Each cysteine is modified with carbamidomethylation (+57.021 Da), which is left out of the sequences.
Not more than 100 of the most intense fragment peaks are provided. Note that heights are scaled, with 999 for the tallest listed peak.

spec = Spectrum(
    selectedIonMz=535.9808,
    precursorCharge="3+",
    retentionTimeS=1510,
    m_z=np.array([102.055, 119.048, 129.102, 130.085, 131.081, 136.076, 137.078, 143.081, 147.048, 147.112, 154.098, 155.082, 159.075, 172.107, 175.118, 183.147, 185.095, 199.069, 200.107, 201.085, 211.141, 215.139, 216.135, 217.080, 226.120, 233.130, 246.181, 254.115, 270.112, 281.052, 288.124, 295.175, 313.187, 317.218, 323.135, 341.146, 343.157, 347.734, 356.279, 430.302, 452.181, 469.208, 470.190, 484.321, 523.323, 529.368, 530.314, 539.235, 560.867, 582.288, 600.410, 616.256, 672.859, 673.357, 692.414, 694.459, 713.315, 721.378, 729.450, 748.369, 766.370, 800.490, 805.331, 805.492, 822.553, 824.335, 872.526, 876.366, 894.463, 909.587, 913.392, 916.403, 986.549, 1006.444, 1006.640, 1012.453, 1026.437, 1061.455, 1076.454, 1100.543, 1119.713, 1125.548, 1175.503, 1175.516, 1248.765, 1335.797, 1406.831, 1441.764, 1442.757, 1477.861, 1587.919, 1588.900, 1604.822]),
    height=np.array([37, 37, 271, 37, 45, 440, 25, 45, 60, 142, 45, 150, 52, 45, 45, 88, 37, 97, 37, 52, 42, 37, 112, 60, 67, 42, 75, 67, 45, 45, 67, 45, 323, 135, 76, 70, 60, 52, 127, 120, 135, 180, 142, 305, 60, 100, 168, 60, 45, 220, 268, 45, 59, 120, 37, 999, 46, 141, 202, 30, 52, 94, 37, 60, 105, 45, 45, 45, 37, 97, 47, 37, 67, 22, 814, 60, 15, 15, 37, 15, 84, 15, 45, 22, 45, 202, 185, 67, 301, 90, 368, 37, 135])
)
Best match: QAASEIPSKPLPLVR, confident, 99%
Error: -2.7 ppm | Bond coverage: 11 of 14 | Source protein: Protein transport protein Sec24-like At4g32640 (LOC101494897, A0A1S2XZX9) | Residues the ladder does not order: P10-L11, P12-V14
What each peak is:
102.055 imm E
172.107 a2
175.118 y1
254.115 b3-NH3
295.175 int(PSK-H2O)
313.187 int(PSK)
341.146 b4-NH3
347.734 y6²⁺
469.208 b5-H2O
470.190 b5-NH3
484.321 y4
523.323 int(PSKPL)
582.288 b6-H2O
694.459 y6
766.370 b8-H2O
822.553 y7
894.463 b9-H2O
909.587 y8
1006.640 y9
1119.713 y10
1248.765 y11
1335.797 y12
1406.831 y13
1477.861 y14
Probable co-eluting peptide: YPDDKDAAEAVIAVK (3+), giving y1 147.112, y2 246.181, y3 317.218, y4 430.302, y5 529.368, y6 600.410, y7 729.450, y8 800.490, b7 805.331, b8 876.366, y10 986.549, b10 1076.454, b11 1175.516

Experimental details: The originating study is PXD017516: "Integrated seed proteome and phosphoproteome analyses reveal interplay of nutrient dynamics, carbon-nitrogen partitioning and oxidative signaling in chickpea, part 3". Species sampled: Cicer arietinum. The proteins were cleaved with trypsin. Data were collected on TripleTOF 6600.